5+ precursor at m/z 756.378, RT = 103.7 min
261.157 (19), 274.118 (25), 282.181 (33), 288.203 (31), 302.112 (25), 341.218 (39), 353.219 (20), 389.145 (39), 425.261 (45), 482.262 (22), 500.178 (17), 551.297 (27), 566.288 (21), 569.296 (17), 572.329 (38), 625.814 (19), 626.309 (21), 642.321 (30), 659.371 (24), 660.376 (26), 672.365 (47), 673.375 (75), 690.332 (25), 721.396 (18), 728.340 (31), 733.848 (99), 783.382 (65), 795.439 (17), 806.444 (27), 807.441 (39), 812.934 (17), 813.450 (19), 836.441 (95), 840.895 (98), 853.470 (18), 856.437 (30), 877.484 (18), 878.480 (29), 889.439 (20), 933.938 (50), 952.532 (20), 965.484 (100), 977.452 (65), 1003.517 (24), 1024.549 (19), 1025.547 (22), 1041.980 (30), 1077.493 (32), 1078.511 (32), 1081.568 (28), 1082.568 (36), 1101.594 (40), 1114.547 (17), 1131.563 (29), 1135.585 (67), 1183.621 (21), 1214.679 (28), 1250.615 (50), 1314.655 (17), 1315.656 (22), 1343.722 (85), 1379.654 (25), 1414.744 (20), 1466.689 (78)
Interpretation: LVQFKPGTTEIEPALAESWDVSEDGLEYTFHLR
Confidence: 99%
Modifications: none | Formula: C172H257N41O55 | Bonds covered: 20 of 32 | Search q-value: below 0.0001 | Organism: Paracoccus denitrificans | Residues whose order the peaks leave open: L1-Q3, F4-E10, P13-L15, G25-L26, L32-R33
Fragment annotation: {"274.118": "internal-SW", "282.181": "internal-PAL", "288.203": "y2", "302.112": "internal-WD", "341.218": "b3", "353.219": "internal-PALA", "389.145": "internal-SWD", "425.261": "y3", "482.262": "internal-PALAE", "551.297": "b10^2+", "569.296": "internal-PALAES", "572.329": "y4", "625.814": "y10^2+", "672.365": "b12^2+", "673.375": "y5", "690.332": "y11^2+", "733.848": "y12^2+", "783.382": "y13^2+", "836.441": "y6", "840.895": "y14^2+", "933.938": "y15^2+", "965.484": "y7", "977.452": "y16^2+", "1041.980": "y17^2+", "1077.493": "y18^2+", "1101.594": "b10", "1135.585": "y9", "1214.679": "b11", "1250.615": "y10", "1343.722": "b12", "1379.654": "y11", "1466.689": "y12"}

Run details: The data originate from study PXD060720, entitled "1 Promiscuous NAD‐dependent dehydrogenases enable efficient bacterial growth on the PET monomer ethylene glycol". In terms of species, the sample is from Paracoccus denitrificans SD1. Sample conditions: material: cells. Enzymatic digestion was performed using trypsin. Note that the data were acquired on Orbitrap Exploris 480 with HCD fragmentation.